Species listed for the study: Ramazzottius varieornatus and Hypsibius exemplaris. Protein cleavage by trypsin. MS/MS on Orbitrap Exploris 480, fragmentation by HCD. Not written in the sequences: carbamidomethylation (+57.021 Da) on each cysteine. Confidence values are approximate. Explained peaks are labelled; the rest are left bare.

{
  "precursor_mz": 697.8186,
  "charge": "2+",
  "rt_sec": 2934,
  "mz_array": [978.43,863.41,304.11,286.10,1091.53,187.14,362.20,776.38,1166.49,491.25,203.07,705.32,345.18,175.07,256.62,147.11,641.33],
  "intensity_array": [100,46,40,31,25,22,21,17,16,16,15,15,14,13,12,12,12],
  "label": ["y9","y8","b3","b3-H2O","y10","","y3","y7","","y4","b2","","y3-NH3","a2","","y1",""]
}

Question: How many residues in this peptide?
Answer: The peptide is 13 residues long.

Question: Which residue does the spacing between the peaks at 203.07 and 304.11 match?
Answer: Observed difference: 101.04. Matching residue: threonine (T). Residue mass: 101.05.

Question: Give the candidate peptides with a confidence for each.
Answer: SDTLDSGDLENTK, 99%

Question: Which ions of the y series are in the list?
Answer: y1, y3, y4, y7, y8, y9 and y10.